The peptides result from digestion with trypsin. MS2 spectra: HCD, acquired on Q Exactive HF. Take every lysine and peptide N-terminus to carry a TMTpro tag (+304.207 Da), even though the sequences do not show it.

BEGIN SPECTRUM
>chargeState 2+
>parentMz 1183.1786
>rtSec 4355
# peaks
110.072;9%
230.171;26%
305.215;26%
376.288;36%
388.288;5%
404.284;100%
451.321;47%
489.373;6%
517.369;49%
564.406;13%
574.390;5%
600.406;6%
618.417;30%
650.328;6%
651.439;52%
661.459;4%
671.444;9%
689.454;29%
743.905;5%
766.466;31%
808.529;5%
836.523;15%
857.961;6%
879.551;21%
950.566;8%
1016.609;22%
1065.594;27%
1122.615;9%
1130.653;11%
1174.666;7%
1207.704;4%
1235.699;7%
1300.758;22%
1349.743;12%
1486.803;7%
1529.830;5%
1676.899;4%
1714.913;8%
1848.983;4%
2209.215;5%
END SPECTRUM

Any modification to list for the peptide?
No modification to report.

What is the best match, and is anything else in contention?
VITAFNDGLNHLDSLK, firm

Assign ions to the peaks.
451.321  y1
564.406  y2
651.439  y3
766.466  y4
879.551  y5
1016.609  y6
1130.653  y7
1300.758  y9
1529.830  y11
1676.899  y12
1848.983  y14
404.284  b1
517.369  b2
618.417  b3
689.454  b4
836.523  b5
950.566  b6
1065.594  b7
1122.615  b8
1235.699  b9
1349.743  b10
1486.803  b11
743.905  b11^2
1714.913  b13
857.961  b13^2
600.406  b3-H2O
671.444  b4-H2O
376.288  a1
489.373  a2
661.459  a4
808.529  a5
1207.704  a9
1174.666  prec-NH3^2
110.072  immonium H
305.215  cleaved tag

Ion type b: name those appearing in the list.
b1, b2, b3, b4, b5, b6, b7, b8, b9, b10, b11 and b13.

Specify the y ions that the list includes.
y1, y2, y3, y4, y5, y6, y7, y9, y11, y12 and y14.

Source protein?
Hemoglobin subunit beta-1 (Hbb-b1, P02088), residues 68 to 83 (other genes whose proteins hold it: 2).